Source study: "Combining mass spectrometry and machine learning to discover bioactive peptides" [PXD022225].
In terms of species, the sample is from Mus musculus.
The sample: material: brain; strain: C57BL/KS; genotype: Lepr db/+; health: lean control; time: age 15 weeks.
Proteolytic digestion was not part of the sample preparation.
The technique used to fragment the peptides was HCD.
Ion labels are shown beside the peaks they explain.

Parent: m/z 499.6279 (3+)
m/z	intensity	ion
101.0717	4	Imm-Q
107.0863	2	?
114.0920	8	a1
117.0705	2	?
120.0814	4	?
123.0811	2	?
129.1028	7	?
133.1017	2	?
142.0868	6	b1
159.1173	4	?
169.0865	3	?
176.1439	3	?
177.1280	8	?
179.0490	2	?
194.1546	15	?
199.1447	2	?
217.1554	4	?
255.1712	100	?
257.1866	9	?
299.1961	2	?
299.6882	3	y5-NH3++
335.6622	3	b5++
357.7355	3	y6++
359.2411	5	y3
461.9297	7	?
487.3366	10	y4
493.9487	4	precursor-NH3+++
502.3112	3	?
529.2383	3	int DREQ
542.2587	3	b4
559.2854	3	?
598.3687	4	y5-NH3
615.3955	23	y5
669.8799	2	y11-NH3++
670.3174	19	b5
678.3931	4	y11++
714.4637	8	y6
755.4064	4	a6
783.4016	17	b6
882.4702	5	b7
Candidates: {"[Acetyl]-VDREQLVQKARL": "confident"}
Theoretical neutral mass: 1495.8471 Da
Explained intensity: 43%
Bonds covered: 7 of 11
Source protein: 14-3-3 protein gamma (Ywhag, P61982)
Location: 2-13
Measured neutral mass: 1495.862 Da
Residues the ladder does not order: D2-E4, A10-L12